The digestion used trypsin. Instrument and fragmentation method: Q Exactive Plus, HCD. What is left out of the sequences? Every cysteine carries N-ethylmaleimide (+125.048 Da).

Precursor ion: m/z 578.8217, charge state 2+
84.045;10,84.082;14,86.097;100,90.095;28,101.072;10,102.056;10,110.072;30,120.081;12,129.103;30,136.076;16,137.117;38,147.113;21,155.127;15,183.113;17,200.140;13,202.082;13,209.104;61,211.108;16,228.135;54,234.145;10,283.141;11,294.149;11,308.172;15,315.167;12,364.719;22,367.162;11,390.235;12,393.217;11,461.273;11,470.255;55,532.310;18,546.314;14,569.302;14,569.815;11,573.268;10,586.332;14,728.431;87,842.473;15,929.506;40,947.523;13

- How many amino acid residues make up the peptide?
  12 amino acid residues.

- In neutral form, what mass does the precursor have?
  By the relation M = (m/z − 1.00728) × 2, M is 1155.629 Da.

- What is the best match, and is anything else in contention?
  LNSNPVAAGVSK
Est. probability: 99%

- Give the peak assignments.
  86.097 = imm. L/I; 728.431 = y8; 228.135 = b2; 929.506 = y10; 129.103 = y1-H2O; 364.719 = y8++; 147.113 = y1; 532.310 = y6; 211.108 = b2-NH3; 842.473 = y9; 84.082 = imm. K-NH3; 200.140 = a2; 202.082 = int NS; 315.167 = b3; 390.235 = y4; 461.273 = y5; 569.815 = precursor-H2O++; 234.145 = y2

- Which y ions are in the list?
  y1, y2, y4, y5, y6, y8, y9 and y10.